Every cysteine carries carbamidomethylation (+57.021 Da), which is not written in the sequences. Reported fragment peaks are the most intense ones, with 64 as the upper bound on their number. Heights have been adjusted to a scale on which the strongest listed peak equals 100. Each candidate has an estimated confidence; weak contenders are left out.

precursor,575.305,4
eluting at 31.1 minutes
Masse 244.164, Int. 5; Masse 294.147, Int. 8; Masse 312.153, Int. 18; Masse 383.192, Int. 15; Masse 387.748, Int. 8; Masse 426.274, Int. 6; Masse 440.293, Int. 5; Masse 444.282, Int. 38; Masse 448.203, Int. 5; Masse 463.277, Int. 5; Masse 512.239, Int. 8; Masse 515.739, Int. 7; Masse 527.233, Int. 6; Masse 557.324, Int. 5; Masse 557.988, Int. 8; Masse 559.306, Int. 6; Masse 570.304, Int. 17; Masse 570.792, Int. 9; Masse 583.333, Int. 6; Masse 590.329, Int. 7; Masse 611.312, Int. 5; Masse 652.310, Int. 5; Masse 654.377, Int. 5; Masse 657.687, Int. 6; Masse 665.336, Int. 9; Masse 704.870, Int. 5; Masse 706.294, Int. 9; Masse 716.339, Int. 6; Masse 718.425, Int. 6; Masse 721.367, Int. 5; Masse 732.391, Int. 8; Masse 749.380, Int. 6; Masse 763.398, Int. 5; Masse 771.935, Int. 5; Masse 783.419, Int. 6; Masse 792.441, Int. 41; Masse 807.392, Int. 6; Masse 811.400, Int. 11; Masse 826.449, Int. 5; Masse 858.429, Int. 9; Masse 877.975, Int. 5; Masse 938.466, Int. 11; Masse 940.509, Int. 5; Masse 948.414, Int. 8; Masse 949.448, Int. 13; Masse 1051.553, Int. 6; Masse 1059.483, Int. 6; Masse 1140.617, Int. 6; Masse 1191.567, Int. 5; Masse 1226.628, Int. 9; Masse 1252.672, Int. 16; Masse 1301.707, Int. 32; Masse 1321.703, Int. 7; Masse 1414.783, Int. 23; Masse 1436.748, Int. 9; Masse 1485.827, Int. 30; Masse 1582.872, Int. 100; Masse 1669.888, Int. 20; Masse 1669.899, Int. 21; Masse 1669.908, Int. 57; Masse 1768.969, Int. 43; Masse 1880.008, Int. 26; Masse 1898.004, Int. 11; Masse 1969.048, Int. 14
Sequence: ESLAEVSPALHLLQNHDPISK (confidence 99%)
PTMs: none; Molecular formula: C101H164N28O33; Calculated mass: 2297.2016 Da; Cleavages seen: 12 of 20; Observed mass: 2297.191 Da; Stretches of unproven order: E1-L3, H11-L12, Q14-H16, P18-K21
Peaks accounted for: 312.153 is b3-H2O | 383.192 is b4-H2O | 426.274 is y4-H2O | 444.282 is y4 | 512.239 is b5-H2O | 559.306 is y5 | 590.329 is y16^3 | 611.312 is b6-H2O | 716.339 is b7 | 783.419 is y14-NH3^2 | 826.449 is y15-H2O^2 | 938.466 is y8 | 940.509 is y17-H2O^2 | 1051.553 is y9 | 1301.707 is y11 | 1414.783 is y12 | 1485.827 is y13 | 1582.872 is y14 | 1669.899 is y15 | 1768.969 is y16 | 1880.008 is y17-H2O | 1898.004 is y17 | 1969.048 is y18

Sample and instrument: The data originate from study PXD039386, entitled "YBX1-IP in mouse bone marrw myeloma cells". The sample was obtained from Mus musculus. The sample: material: bone marrow myeloma cells; treatment: immunoprecipitation with anti-YBX1 antibody; extract: YBX1 immunoprecipitate, in-gel trypsin digest. Digest: trypsin. For these measurements the instrument was Q Exactive HF and fragmentation was done by CID.